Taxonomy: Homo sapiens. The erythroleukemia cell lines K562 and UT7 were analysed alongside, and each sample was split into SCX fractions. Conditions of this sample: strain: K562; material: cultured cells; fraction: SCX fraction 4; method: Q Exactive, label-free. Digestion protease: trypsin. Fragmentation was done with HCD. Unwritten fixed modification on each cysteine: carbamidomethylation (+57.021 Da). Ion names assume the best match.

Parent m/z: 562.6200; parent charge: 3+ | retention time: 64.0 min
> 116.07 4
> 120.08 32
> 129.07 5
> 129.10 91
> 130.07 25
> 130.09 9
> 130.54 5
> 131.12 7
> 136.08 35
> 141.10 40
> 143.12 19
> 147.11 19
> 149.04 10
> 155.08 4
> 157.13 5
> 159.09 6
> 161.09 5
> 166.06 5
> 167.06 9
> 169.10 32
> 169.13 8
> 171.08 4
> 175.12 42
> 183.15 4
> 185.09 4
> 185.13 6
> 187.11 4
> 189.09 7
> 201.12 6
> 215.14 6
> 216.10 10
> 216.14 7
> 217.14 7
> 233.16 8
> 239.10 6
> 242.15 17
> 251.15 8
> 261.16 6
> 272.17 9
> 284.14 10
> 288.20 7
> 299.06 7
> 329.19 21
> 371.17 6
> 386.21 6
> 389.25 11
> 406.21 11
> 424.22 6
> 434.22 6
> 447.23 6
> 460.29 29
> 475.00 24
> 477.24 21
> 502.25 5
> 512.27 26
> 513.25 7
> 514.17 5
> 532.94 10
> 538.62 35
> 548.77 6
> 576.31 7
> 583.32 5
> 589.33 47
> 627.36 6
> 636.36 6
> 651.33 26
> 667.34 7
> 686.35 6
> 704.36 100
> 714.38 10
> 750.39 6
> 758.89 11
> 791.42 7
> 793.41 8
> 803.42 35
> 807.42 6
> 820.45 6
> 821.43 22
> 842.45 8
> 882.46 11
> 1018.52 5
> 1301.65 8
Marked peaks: y1 +R = 175.12, y2 +I = 288.20, y3 +T = 389.25, y4 +A = 460.29, y5 +E = 589.33, y6 +D = 704.36, y7 +V = 803.42, y9 +SQ = 1018.52, y11 +PW = 1301.65, y11++ = 651.33, y13++ +SK = 758.89, y14++ +P = 807.42, y14+++ = 538.62, b2 +AP = 169.10, b10++ = 548.77, y6-H2O = 686.35, a2 = 141.10, int PWS = 371.17, imm W = 159.09
Best hit: APSKPWSQVDEATIR isolated at M+1
Probability: 0.90
Other contenders: nothing close
Formula: C74H117N21O24
Monoisotopic mass: 1683.8580 Da
Backbone bonds with an ion: 11 of 14
Source protein: 3'-5' RNA helicase YTHDC2 (YTHDC2, Q9H6S0)
Precursor neutral mass: 1684.838 Da (M+1 peak)
Order not shown by the fragments: S3-K4, P5-W6, S7-Q8